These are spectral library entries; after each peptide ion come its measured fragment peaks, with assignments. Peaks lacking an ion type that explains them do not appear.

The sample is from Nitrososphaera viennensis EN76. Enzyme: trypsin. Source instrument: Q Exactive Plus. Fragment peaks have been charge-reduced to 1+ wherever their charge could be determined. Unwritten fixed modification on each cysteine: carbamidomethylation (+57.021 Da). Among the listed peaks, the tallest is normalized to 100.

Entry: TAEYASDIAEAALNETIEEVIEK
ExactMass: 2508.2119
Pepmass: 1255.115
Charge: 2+
moz: [173.093,302.134,389.238,465.203,488.309,518.226,536.234,738.297,746.393,833.369,851.377,922.412,1104.483,1203.602,1316.702,1387.726,1458.763,1587.819,1658.854,1771.944,1974.003]
rel_int: [23,37,10,5,11,9,6,10,12,10,10,6,6,25,31,40,13,21,100,9,12]
label: ["b2","b3","y3","b4","y4","b5-H2O","b5","b7","y6","b8-H2O","b8","b9","b11-H2O","y10","y11","y12","y13","y14","y15","y16","y18"]
Probability: 99%

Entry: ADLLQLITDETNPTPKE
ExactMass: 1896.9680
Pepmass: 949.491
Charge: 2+
moz: [187.072,199.180,214.155,226.155,227.176,229.119,242.150,272.159,276.156,300.155,342.203,355.234,373.208,385.245,410.202,413.240,468.318,470.260,474.255,523.288,524.274,541.298,553.298,571.308,626.389,636.372,637.361,654.382,685.351,767.466,786.399,915.444,1030.470,1131.516,1226.598,1244.602,1357.688,1468.727,1485.736,1598.831]
rel_int: [7,6,6,25,7,3,28,8,6,98,4,26,64,13,4,35,5,2,7,7,13,32,12,43,4,7,5,42,15,9,10,14,26,100,5,91,67,22,27,3]
label: ["b2","int(LL-CO)","int(LQ-CO)","int(PK)","int(LL)","int(DL)","int(LQ)","a3","y2","b3","int(DLL)","int(LLQ)","y3","a4","int(NPTP)","b4","int(LLQL)","int(DLLQ)","y4","b5-H2O","b5-NH3","b5","y5-H2O","y5","a6","b6-H2O","b6-NH3","b6","y6","b7","y7","y8","y9","y10","y11-H2O","y11","y12","y13-NH3","y13","y14"]
Probability: 99%

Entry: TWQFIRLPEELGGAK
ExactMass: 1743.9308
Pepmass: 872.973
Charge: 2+
moz: [129.066,129.102,130.086,147.113,218.150,260.139,275.171,288.134,332.193,416.192,445.278,563.262,574.320,800.417,832.445,863.975,864.464,913.496,945.529,1052.581,1069.600,1171.627,1300.670,1329.754,1413.754,1457.809,1470.773,1570.841,1598.823,1643.895,1744.938]
rel_int: [1,9,4,8,4,6,5,7,10,2,6,2,2,6,4,1,2,2,4,1,2,2,9,4,4,4,3,2,3,3,100]
label: ["int(GA)","y1-H2O","y1-NH3","y1","y2","a2","y3","b2","y4","b3","y5","b4","y6","y8","b6","p-H2O 2+","p-NH3 2+","y9","b7","y10-NH3","y10","b9","b10","y12","b11","y13","b12","a14","b14","y14","p"]
Probability: 99%